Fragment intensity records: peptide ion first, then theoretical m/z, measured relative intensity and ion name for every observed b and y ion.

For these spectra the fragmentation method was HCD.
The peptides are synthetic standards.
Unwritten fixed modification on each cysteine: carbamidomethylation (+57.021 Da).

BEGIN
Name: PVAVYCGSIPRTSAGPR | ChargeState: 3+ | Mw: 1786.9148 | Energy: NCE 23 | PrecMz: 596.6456
#m/z (Th)	Abundance	Annotation
796.404	100	y15^2
711.351	41	y13^2
197.128	36	b2
760.886	21	y14^2
268.166	20	b3
367.234	14	b4
629.820	13	y12^2
845.938	11	y16^2
549.804	6	y11^2
530.297	3	b5
421.236	3	y8^2
694.853	1	b13^2
477.778	1	y9^2
175.119	1	y1
END

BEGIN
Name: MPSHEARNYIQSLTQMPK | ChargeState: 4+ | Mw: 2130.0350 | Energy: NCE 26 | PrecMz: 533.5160
#m/z (Th)	Abundance	Annotation
604.312	100	y5
600.285	79	b10^2
543.743	71	b9^2
707.830	58	b12^2
664.314	51	b11^2
804.428	50	y7
667.339	38	y17^3
244.166	28	y2
586.286	22	b15^3
503.265	21	y4
717.396	21	y6
443.212	16	b11^3
375.206	14	y3
932.487	11	y8
472.223	11	b12^3
147.113	10	y1
302.660	8	y5^2
543.600	8	b14^3
560.291	7	y14^3
462.211	4	b8^2
362.831	4	b9^3
605.977	3	y15^3
634.988	3	y16^3
END

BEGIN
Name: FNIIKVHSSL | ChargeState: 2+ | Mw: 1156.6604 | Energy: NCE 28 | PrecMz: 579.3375
#m/z (Th)	Abundance	Annotation
262.119	100	b2
783.472	59	y7
670.388	35	y6
375.203	31	b3
896.556	31	y8
505.803	22	y9^2
443.225	18	y4
448.782	14	y8^2
542.293	13	y5
470.274	12	b8^2
513.790	11	b9^2
852.509	10	b7
219.134	8	y2
426.758	7	b7^2
715.450	7	b6
1010.599	7	y9
306.166	6	y3
488.287	6	b4
132.102	3	y1
939.541	3	b8
392.240	2	y7^2
110.071	1	imm H
616.382	1	b5
335.698	1	y6^2
1026.573	1	b9
END

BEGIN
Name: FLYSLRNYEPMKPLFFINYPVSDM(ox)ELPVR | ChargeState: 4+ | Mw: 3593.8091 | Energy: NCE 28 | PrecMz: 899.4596
#m/z (Th)	Abundance	Annotation
1186.589	100	b9
1158.582	79	y10
371.240	74	y3
579.795	66	y10^2
962.461	59	y8
261.160	38	b2
484.324	35	y4
613.367	31	y5
1137.593	30	b18^2
175.119	30	y1
1057.547	22	b8
1024.029	21	b16^2
1061.530	20	y9
875.429	16	y7
661.326	15	y11^2
1080.571	14	b17^2
878.459	13	b21^3
1542.777	12	b12
1542.788	12	y25^2
760.402	12	y6
1414.682	12	b11
950.495	12	b15^2
1075.533	11	b26^3
780.440	11	b6
845.436	10	b20^3
820.419	10	b13^2
593.798	10	b9^2
1267.651	9	b20^2
813.085	9	b19^3
1219.124	8	b19^2
511.255	7	b4
1283.642	7	b10
876.961	6	b14^2
848.424	5	y14^2
424.223	5	b3
186.124	2	y3^2
END

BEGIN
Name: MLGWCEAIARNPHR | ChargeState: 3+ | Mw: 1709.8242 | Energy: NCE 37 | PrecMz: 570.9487
#m/z (Th)	Abundance	Annotation
733.857	100	y12^2
175.119	35	y1
612.307	34	y10^2
790.399	21	y13^2
705.346	12	y11^2
245.132	11	b2
467.770	11	y8^2
532.291	9	y9^2
523.274	8	y4
409.231	7	y3
302.153	6	b3
312.178	2	y2
375.710	2	y6^2
750.412	1	y6
END

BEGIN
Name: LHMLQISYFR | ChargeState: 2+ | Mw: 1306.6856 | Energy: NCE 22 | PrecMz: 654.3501
#m/z (Th)	Abundance	Annotation
1057.550	100	y8
251.150	80	b2
597.808	64	y9^2
926.509	38	y7
382.191	38	b3
813.425	18	y6
685.367	17	y5
572.283	16	y4
495.275	13	b4
736.417	11	b6
623.333	9	b5
485.251	6	y3
1133.581	3	b9
175.119	3	y1
823.449	3	b7
END

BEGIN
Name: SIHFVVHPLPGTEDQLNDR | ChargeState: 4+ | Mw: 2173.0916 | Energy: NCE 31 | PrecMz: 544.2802
#m/z (Th)	Abundance	Annotation
404.189	100	y3
517.273	75	y4
515.795	35	b9^2
645.331	22	y5
1030.583	22	b9
592.832	22	b11^2
175.119	21	y1
338.182	21	b3
707.878	20	b13^2
760.358	19	y6
765.391	16	b14^2
643.356	13	b12^2
201.123	12	b2
243.129	11	b4^2
410.727	11	b7^2
290.146	11	y2
820.446	10	b7
683.388	10	b6
584.319	10	b5
629.307	9	y11^2
485.251	8	b4
459.253	6	b8^2
259.140	5	y4^2
342.197	4	b6^2
380.683	3	y6^2
564.322	3	b10^2
510.596	3	b14^3
917.499	3	b8
563.957	3	y15^3
323.169	2	y5^2
344.199	2	b9^3
END

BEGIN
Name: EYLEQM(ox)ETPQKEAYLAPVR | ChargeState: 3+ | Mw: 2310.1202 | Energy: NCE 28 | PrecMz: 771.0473
#m/z (Th)	Abundance	Annotation
953.472	100	y16^2
636.359	99	y11^2
718.425	83	y6
1010.014	79	y17^2
293.113	68	b2
442.277	68	y4
555.361	67	y5
824.922	63	y14^2
888.951	61	y15^2
789.462	50	y7
371.240	43	y3
918.504	41	y8
686.883	39	y12^2
1271.711	36	y11
751.404	25	y13^2
1046.599	21	y9
523.803	18	y9^2
406.197	16	b3
175.119	10	y1
535.240	7	b4
1372.758	6	y12
761.840	6	b12^2
1040.424	5	b8
1501.801	5	y13
1174.658	4	y10
587.833	3	y10^2
939.376	3	b7
797.359	3	b13^2
1091.546	3	y18^2
359.716	2	y6^2
663.298	2	b5
810.334	2	b6
1593.710	2	b13
END

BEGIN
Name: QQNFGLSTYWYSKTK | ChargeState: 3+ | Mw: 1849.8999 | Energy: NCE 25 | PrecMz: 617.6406
#m/z (Th)	Abundance	Annotation
667.343	100	y11^2
797.899	45	y13^2
582.290	41	y9^2
812.430	26	y6
740.877	25	y12^2
626.351	23	y5
638.832	11	y10^2
975.493	10	y7
488.250	10	y7^2
463.287	10	y4
406.719	10	y6^2
538.774	8	y8^2
147.113	6	y1
257.124	5	b2
688.341	5	b6
248.160	5	y2
861.928	5	y14^2
1076.541	4	y8
1163.573	4	y9
575.257	4	b5
876.421	3	b8
1039.484	2	b9
376.255	2	y3
END